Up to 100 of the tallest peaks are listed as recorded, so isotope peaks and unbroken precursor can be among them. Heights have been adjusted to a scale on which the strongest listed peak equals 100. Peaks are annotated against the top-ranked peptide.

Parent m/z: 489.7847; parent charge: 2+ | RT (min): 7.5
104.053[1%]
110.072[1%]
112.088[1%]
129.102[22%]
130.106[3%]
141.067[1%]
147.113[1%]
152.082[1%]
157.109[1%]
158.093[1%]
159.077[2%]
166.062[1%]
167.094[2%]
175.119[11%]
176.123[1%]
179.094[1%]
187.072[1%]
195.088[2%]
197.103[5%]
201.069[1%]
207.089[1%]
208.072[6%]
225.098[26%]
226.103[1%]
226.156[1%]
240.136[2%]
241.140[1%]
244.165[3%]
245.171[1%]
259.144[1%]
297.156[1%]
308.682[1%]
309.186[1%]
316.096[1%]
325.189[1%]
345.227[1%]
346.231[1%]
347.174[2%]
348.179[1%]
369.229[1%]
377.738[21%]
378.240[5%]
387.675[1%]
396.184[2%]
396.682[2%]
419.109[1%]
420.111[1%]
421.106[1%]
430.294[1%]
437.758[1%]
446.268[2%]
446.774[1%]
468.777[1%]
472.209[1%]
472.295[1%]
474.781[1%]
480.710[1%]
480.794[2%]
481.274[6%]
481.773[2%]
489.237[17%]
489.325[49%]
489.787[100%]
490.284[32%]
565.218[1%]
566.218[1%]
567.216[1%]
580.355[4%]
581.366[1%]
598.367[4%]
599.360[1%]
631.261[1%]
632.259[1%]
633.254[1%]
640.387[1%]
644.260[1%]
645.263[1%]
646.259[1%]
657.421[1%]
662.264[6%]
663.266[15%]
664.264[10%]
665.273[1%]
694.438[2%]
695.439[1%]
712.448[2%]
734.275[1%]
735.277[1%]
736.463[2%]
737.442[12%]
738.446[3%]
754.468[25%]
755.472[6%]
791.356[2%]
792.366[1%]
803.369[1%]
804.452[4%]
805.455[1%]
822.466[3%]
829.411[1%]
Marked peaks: 110.07: H immonium | 112.09: R-NH3 immonium | 157.11: y1-H2O | 158.09: y1-NH3 | 175.12: y1 | 176.12: y1 M+1 | 197.10: a2 | 207.09: b2-H2O | 225.10: b2 | 226.10: b2 M+1 | 325.19: PNL internal | 369.23: y6-NH3++ | 377.74: y6++ | 378.24: y6++ M+1 | 430.29: y3 | 437.76: y7-NH3++ | 446.27: y7++ | 446.77: y7++ M+1 | 481.27: p-NH3++ | 481.77: p-NH3++ M+1 | 489.79: p++ | 490.28: p++ M+1 | 580.36: PNLVR internal | 640.39: y5-NH3 | 657.42: y5 | 737.44: y6-NH3 | 738.45: y6-NH3 M+1 | 754.47: y6 | 755.47: y6 M+1 | 804.45: b7 | 805.46: b7 M+1
Leading candidate: SHPNLVRR, confident
Mods: none; Theoretical neutral mass: 977.5519 Da; Error: +3.0 ppm; Share of listed intensity explained: 58%; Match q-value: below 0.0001; Source protein: Transcription termination/antitermination protein NusA (nusA, B2UQQ4); Position in protein: 204-211; Protein's organism: Akkermansia muciniphila; Residues whose order the peaks leave open: N4-L5, V6-R7

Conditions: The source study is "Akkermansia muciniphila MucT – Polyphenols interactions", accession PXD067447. The sample was sourced from Akkermansia muciniphila ATCC BAA-835. Sample details: strain: MucT (ATCC BAA-835); material: cells; medium: basal medium; treatment: vehicle control; time: 12 h. Proteolysis: trypsin. For these measurements the instrument was Orbitrap Exploris 480 and fragmentation was done by HCD.